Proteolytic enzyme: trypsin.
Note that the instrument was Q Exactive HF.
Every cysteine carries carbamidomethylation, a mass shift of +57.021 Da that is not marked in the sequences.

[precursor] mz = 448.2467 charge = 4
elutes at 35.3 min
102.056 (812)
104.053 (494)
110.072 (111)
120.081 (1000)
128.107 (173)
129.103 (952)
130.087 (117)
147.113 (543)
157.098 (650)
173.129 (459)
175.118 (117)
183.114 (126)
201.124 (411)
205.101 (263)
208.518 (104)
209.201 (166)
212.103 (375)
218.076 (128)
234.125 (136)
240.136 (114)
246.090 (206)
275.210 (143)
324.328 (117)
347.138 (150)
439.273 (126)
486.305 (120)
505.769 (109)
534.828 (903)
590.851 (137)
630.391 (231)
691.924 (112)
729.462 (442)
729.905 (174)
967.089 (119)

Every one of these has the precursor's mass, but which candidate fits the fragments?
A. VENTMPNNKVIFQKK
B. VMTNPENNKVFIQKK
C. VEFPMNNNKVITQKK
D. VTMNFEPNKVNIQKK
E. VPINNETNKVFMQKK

Choice D (VTMNFEPNKVNIQKK). Looking at matched b and y ions, we get 2 for A, 3 for B, 2 for C, 8 for D and 3 for E.

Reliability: almost certain
Assignments:
E immonium	102.056
M immonium	104.053
F immonium	120.081
y1-18	129.103
y1-17	130.087
y1	147.113
a2	173.129
b2-18	183.114
b2	201.124
int. PN	212.103
int. MN	246.090
y2	275.210
int. TMN	347.138
y8^2+	486.305
y9^2+	534.828
y5	630.391
y6	729.462
y12^2+	729.905